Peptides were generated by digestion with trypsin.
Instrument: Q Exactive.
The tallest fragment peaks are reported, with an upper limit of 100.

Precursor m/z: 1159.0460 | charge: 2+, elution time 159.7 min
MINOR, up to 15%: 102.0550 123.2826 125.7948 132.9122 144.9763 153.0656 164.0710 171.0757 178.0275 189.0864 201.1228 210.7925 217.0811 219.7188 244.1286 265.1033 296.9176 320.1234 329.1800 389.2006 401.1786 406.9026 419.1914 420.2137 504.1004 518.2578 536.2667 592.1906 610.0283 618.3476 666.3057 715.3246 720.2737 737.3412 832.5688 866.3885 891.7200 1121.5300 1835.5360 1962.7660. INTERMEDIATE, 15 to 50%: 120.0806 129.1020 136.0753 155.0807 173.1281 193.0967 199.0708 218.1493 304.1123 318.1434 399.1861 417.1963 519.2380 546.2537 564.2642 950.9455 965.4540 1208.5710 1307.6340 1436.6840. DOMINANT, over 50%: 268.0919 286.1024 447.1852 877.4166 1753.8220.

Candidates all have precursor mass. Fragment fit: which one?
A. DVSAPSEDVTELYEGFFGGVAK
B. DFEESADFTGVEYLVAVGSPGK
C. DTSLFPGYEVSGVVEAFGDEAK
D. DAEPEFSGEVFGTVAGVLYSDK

The answer is C, DTSLFPGYEVSGVVEAFGDEAK. Compare the matched b and y ions: 1 for A, 0 for B, 16 for C and 0 for D.

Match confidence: high, 99%
Peak labels:
immonium E	102.0550
immonium F	120.0806
y1-H2O	129.1020
immonium Y	136.0753
PG internal	155.0807
a2	189.0864
b2-H2O	199.0708
y2-NH3	201.1228
b2	217.0811
y2	218.1493
VSG internal	244.1286
b3-H2O	286.1024
b3	304.1123
PGY internal	318.1434
FGD internal	320.1234
y3-H2O	329.1800
a4	389.2006
b4-H2O	399.1861
b4	417.1963
PGYE internal	447.1852
y5	519.2380
a5	536.2667
b5-H2O	546.2537
b5	564.2642
y6	666.3057
y7	737.3412
y8	866.3885
y17++	877.4166
y18++	950.9455
y9	965.4540
y12	1208.5710
y13	1307.6340
y14	1436.6840
y17	1753.8220